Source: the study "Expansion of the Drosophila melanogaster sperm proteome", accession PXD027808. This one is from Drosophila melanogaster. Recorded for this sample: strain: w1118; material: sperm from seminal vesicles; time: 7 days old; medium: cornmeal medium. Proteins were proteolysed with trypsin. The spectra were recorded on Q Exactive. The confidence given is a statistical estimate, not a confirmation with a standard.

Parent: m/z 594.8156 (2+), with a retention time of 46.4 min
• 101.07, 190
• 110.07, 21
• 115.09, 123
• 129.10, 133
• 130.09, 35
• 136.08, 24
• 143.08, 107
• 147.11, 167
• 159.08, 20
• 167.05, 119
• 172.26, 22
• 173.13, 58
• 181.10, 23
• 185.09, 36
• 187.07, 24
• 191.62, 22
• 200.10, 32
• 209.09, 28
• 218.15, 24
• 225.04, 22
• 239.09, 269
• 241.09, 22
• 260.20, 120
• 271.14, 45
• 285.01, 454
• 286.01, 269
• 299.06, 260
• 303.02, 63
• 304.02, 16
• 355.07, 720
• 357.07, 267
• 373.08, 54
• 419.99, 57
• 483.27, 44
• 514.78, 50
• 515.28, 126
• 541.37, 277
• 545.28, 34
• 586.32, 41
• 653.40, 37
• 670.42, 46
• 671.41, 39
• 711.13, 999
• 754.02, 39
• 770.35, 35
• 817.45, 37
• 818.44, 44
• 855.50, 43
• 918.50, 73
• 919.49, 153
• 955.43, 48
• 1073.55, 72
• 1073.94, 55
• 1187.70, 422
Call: AAQTM[Oxidation]EPALLK
Probability: 99%
Could also be: none
Monoisotopic mass: 1187.6220 Da
Taxon: Drosophila melanogaster
Neutral mass: 1187.617 Da
Peaks accounted for:
m/z 541.37: y5
m/z 101.07: Q immonium
m/z 147.11: y1
m/z 129.10: y1-H2O
m/z 115.09: a2
m/z 260.20: y2
m/z 143.08: b2
m/z 918.50: y8
m/z 514.78: y9-H2O^2+
m/z 670.42: y6
m/z 271.14: b3
m/z 817.45: y7
m/z 130.09: y1-NH3